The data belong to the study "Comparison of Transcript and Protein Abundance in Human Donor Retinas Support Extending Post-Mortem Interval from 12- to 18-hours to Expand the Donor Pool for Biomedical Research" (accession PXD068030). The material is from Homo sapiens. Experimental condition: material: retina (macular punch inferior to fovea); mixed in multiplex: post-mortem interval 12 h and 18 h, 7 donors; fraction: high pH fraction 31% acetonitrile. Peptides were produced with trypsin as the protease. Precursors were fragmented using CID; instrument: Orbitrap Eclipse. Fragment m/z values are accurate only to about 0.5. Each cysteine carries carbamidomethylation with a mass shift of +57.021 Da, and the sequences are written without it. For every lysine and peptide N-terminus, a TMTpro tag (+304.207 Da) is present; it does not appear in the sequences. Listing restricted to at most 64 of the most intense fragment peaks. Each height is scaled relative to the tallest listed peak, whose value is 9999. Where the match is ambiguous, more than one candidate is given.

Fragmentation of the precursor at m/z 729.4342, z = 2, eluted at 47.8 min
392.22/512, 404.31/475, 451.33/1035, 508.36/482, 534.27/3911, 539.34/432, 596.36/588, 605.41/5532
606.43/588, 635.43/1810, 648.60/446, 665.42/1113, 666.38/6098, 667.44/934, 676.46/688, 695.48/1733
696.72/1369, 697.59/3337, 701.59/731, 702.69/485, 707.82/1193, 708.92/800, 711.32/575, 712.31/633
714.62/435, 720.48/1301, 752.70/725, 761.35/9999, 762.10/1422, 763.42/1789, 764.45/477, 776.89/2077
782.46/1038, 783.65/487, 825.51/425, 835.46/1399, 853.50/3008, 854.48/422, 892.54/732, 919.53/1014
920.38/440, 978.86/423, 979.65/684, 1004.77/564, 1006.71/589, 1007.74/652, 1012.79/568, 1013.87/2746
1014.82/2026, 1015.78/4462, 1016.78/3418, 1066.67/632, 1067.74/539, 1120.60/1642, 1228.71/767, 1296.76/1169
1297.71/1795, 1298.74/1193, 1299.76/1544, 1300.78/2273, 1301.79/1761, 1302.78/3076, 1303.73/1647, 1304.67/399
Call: SFGVSAPGK (99%)
Bond coverage: 8 of 8; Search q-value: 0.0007; Source protein: Protein AHNAK2 (AHNAK2, Q8IVF2); Taxon: Homo sapiens; Measured neutral mass: 1456.854 Da; Cleavage: one end was not made by the enzyme
Peaks accounted for: y3 (605.41) | y8^2 (534.27) | b6 (853.50) | y5 (763.42) | b4 (695.48) | b6-H2O (835.46) | precursor-H2O^2 (720.48) | b5 (782.46) | y1 (451.33) | y7 (919.53) | y4 (676.46) | a8 (979.65) | b8 (1007.74) | y8 (1066.67) | y3 isotope (606.43) | b3 (596.36) | y8 isotope (1067.74) | b1 (392.22) | b5 isotope (783.65) | y2 (508.36) | y7 isotope (920.38) | b2 (539.34) | a6 (825.51) | b6 isotope (854.48)